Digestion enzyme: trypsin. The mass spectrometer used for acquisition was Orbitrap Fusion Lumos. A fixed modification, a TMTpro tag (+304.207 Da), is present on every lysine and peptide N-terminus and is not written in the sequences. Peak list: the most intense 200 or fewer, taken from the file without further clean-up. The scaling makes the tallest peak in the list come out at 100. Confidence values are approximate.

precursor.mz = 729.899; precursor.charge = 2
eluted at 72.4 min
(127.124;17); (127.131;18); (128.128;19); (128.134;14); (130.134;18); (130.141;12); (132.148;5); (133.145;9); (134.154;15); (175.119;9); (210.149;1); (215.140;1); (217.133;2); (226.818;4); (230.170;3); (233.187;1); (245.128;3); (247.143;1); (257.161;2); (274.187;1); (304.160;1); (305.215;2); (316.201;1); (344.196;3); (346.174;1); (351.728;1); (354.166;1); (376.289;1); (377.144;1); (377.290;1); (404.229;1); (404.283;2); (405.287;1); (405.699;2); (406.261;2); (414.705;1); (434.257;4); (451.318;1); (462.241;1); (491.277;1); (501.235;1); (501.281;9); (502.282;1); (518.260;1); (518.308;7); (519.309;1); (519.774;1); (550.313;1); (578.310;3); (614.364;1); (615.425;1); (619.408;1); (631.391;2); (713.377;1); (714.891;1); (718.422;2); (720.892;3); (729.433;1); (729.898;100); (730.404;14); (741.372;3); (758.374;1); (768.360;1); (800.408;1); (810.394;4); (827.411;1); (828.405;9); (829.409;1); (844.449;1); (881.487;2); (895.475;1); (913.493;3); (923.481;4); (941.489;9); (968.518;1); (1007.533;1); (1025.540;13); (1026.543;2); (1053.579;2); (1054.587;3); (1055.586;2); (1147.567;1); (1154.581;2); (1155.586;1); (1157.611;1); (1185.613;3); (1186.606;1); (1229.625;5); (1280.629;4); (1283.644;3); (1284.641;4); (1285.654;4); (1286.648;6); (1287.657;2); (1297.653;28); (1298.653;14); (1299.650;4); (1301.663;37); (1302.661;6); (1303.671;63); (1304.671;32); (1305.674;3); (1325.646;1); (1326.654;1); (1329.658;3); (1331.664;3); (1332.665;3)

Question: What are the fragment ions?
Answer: 175.119 -> y1 +R; 274.187 -> y2 +V; 518.308 -> y4 +PF; 631.391 -> y5 +L; 316.201 -> y5^2; 718.422 -> y6 +S; 881.487 -> y7 +Y; 968.518 -> y8 +S; 1025.540 -> y9 +G; 434.257 -> b1 +E; 491.277 -> b2 +G; 578.310 -> b3 +S; 741.372 -> b4 +Y; 828.405 -> b5 +S; 941.489 -> b6 +L; 1185.613 -> b8 +PF; 257.161 -> y2-NH3; 404.229 -> y3-NH3; 501.281 -> y4-NH3; 614.364 -> y5-NH3; 1007.533 -> y9-H2O; 810.394 -> b5-H2O; 923.481 -> b6-H2O; 406.261 -> a1; 550.313 -> a3; 713.377 -> a4; 800.408 -> a5; 913.493 -> a6; 1157.611 -> a8; 720.892 -> precursor-H2O^2; 729.898 -> precursor^2; 344.196 -> internal PFV; 305.215 -> tag ion; 127.124 -> reporter ion; 127.131 -> reporter ion; 128.128 -> reporter ion; 128.134 -> reporter ion; 130.134 -> reporter ion; 130.141 -> reporter ion; 132.148 -> reporter ion; 133.145 -> reporter ion; 134.154 -> reporter ion; 502.282 -> y4-NH3 13C; 519.309 -> y4 13C; 730.404 -> precursor^2 13C; 829.409 -> b5 13C; 1026.543 -> y9 13C

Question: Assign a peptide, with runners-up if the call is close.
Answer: {"EGSYSLPFVR": "very high, 99%"}

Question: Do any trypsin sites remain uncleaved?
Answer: Zero missed sites.

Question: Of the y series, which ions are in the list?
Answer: y1, y2, y4, y5, y6, y7, y8 and y9.